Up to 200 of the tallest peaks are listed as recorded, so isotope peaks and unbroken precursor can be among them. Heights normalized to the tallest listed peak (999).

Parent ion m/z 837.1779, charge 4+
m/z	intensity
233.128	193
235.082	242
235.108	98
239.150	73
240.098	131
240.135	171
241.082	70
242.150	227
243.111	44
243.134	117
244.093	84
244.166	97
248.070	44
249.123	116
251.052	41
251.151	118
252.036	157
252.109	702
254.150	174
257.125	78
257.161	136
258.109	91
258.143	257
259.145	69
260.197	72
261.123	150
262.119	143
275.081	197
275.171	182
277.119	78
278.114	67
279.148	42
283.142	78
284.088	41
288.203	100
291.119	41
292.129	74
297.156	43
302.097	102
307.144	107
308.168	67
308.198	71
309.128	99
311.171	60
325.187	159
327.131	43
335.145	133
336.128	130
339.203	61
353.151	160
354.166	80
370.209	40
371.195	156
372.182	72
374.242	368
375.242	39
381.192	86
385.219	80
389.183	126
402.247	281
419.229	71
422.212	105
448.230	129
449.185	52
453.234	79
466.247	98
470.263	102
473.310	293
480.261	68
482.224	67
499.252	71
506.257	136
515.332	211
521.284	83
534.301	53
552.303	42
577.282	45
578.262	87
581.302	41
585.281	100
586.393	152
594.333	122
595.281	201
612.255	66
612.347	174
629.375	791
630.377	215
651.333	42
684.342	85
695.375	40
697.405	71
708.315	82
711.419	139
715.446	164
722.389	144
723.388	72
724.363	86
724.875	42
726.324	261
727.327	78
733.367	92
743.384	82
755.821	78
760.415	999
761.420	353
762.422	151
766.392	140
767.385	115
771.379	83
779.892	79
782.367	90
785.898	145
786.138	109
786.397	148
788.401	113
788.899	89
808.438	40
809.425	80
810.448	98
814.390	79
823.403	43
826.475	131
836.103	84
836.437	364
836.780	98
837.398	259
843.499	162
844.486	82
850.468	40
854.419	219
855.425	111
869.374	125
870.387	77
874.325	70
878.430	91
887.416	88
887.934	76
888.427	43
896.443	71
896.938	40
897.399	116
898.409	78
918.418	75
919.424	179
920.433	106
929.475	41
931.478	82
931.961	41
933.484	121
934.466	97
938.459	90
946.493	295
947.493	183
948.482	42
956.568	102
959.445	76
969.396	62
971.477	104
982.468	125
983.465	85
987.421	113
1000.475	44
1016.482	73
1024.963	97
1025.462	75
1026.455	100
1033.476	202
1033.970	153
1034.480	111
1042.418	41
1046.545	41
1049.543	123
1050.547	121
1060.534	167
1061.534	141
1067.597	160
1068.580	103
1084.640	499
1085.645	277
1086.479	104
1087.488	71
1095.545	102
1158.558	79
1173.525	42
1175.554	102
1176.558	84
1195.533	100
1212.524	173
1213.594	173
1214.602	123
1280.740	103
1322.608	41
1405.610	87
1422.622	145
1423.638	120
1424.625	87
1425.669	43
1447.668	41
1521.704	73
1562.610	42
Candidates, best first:
1. NHTIEMKPPLSAQQSEC[+57.0215]NPVGALQELVVQK | very high
Modifications: carbamidomethylation on C17
Calculated mass: 3344.6857 Da
Mass error: -1.0 ppm
Matched intensity: 35%
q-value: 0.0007
Assignments: 235.082 (b2-NH3), 242.150 (GAL internal), 252.109 (b2), 254.150 (PVG internal), 257.161 (y2-H2O), 258.143 (y2-NH3), 259.145 (y2-NH3 iso1), 275.171 (y2), 308.198 (PPL internal), 311.171 (NPV internal), 325.187 (PVGA internal), 335.145 (b3-H2O), 336.128 (b3-NH3), 353.151 (b3), 370.209 (GALQ internal), 371.195 (LQE internal), 374.242 (y3), 375.242 (y3 iso1), 389.183 (EMK internal), 448.230 (b4-H2O), 466.247 (b4), 470.263 (QELV internal), 473.310 (y4), 534.301 (y10-NH3++), 577.282 (b5-H2O), 578.262 (b5-NH3), 581.302 (b10++), 586.393 (y5), 595.281 (b5), 651.333 (b12-H2O++), 708.315 (b6-H2O), 715.446 (y6), 724.363 (b13++), 726.324 (b6), 727.327 (b6 iso1), 779.892 (b14-NH3++), 788.401 (b14++), 788.899 (b14++ iso1), 823.403 (b15-NH3++), 826.475 (y7-NH3), 843.499 (y7), 854.419 (b7), 855.425 (b7 iso1), 887.416 (b16-H2O++), 887.934 (b16-NH3++), 896.443 (b16++), 896.938 (b16++ iso1), 956.568 (y8), 1024.963 (b18-NH3++), 1025.462 (b18-NH3++ iso1), 1033.476 (b18++), 1033.970 (b18++ iso1), 1034.480 (b18++ iso2), 1049.543 (y19++), 1067.597 (y10-NH3), 1084.640 (y10), 1085.645 (y10 iso1), 1280.740 (y12)

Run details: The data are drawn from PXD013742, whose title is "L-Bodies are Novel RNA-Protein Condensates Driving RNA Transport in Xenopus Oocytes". Species sampled: Xenopus laevis. Conditions of this sample: material: oocyte lysate, cross-linked, size-exclusion void-volume fractions; time: stage II oocyte. Enzymatic digestion was performed using trypsin. For these measurements the instrument was Q Exactive.